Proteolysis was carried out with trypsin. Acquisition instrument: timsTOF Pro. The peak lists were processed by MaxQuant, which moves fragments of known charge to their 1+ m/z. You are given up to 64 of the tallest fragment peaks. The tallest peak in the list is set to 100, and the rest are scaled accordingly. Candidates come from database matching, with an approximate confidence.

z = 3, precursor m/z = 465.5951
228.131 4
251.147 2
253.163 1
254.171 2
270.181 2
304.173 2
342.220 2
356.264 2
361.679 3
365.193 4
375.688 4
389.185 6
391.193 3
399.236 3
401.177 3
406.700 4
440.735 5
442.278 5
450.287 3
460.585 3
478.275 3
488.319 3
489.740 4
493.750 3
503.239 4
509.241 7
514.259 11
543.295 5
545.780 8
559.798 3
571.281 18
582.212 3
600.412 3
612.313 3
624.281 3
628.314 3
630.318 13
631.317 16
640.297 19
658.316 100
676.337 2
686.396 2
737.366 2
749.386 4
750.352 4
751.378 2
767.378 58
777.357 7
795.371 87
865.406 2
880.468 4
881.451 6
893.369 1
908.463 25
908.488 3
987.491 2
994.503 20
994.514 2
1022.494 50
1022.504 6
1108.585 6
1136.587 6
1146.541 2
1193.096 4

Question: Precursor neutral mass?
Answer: 1393.763 Da, where the mass equals 3 times (m/z − 1.00728).

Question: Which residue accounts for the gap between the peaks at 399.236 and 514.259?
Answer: A gap of 115.023 fits aspartate (D), residue mass 115.027.

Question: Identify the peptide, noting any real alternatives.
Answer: IREDGSHINIIK - almost certain, 99%

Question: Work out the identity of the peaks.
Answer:
600.412,y5+
399.236,b3+
514.259,b4+
571.281,b5+
658.316,b6+
795.371,b7+
908.463,b8+
1022.504,b9+
1108.585,y10-NH3+
253.163,b2-NH3+
640.297,b6-H2O+
777.357,b7-H2O+
389.185,b7-H2O++
503.239,b9-NH3++
630.318,a6+
767.378,a7+
880.468,a8+
994.503,a9+
365.193,int(HIN)
401.177,int(RED)
478.275,int(HINI)